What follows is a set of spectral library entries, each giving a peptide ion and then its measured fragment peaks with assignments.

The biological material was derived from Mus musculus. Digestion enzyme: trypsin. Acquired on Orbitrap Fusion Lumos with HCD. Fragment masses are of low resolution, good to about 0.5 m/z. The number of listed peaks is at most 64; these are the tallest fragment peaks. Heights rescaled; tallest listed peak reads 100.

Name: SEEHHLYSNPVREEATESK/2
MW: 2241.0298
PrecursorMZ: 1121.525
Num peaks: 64
156.25 8
222.50 7
272.19 7
294.31 11
363.01 9
369.38 10
396.30 8
455.18 22 a4
467.07 11
469.34 9
484.08 8
516.38 10
535.47 15 y5
543.22 15
572.37 37
576.06 11
593.18 15
602.48 7 b5-H2O
615.46 8
620.17 12 b5
685.43 8
688.79 9
706.46 9
717.31 10
733.27 11 b6
762.25 13
786.59 12
787.26 12
833.34 20
836.39 20
847.75 17
848.59 13
856.31 12
867.37 12
931.15 12
932.01 13
948.96 12 y16^2
949.77 30
950.37 10
997.68 14
1003.54 32
1004.75 29
1007.57 100
1008.45 48
1065.25 40
1089.15 37
1100.79 16
1112.82 93 p-H2O^2
1113.61 47
1209.89 8
1218.72 8
1244.78 11
1259.63 13 y11
1260.99 8
1296.71 8
1346.70 12 y12
1385.39 7
1416.69 8
1422.54 7
1509.75 12 y13
1510.89 7 y13+i
1708.77 8
1709.76 8
1896.93 9 y16
ID confidence: 99%